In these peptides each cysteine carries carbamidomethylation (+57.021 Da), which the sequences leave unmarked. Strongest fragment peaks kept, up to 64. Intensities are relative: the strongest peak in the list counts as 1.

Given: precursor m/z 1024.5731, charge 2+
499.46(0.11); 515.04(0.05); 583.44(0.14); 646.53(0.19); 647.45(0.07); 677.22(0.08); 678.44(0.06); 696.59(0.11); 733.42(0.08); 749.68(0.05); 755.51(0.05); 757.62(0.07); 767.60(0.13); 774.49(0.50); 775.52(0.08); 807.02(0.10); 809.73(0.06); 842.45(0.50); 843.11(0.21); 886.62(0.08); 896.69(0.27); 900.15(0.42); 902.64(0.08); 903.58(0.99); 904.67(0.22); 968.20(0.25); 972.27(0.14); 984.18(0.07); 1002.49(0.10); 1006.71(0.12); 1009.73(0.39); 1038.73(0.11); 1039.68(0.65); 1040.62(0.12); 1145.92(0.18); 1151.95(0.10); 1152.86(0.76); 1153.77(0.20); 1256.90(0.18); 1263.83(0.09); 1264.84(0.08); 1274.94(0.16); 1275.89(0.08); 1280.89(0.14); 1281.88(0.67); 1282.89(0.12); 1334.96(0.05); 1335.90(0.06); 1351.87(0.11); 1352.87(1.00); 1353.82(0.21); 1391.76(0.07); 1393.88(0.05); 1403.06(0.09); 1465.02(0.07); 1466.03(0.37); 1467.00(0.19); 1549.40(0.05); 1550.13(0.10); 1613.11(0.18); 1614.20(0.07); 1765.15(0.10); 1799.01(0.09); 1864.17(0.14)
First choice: IK(+8.01)DAFLAELK(+8.01)EQFSQVR(+10.01) (99%)
Modified residues: a heavy SILAC label on K2, a heavy SILAC label on K10 and a heavy SILAC label on R17
Calculated mass: 2047.1312 Da
Intensity explained: 86%
Bonds covered: 15 of 16
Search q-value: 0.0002
Observed mass: 2047.132 Da
Fragment ions: y4+ at 499.46, b5+ at 583.44, y5+ at 646.53, y5+ isotope at 647.45, y11++ at 677.22, b6+ at 696.59, b7-H2O+ at 749.68, y6-NH3+ at 757.62, b7+ at 767.60, y6+ at 774.49, y6+ isotope at 775.52, y13++ at 807.02, y14++ at 842.45, y7-NH3+ at 886.62, b8+ at 896.69, y15++ at 900.15, y7+ at 903.58, y7+ isotope at 904.67, y16++ at 968.20, b9+ at 1009.73, y8+ at 1039.68, y8+ isotope at 1040.62, b10+ at 1145.92, y9+ at 1152.86, y9+ isotope at 1153.77, b11-H2O+ at 1256.90, y10-H2O+ at 1263.83, b11+ at 1274.94, b11+ isotope at 1275.89, y10+ at 1281.88, y10+ isotope at 1282.89, y11-H2O+ at 1334.96, y11-NH3+ at 1335.90, y11+ at 1352.87, y11+ isotope at 1353.82, b12+ at 1403.06, y12+ at 1466.03, y12+ isotope at 1467.00, b13+ at 1550.13, y13+ at 1613.11, y13+ isotope at 1614.20, b15+ at 1765.15, y15+ at 1799.01, b16+ at 1864.17

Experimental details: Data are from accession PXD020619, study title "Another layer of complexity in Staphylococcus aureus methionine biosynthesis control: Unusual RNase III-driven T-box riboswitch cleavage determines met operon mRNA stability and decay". This one is from Staphylococcus aureus subsp. aureus str. Newman. Experimental condition: strain: Newman; material: cells; medium: chemically defined medium without methionine; treatment: methionine addition after methionine deprivation; dose: 10 mM methionine. The protease used was trypsin. Fragment masses are of low resolution, good to about 0.5 m/z.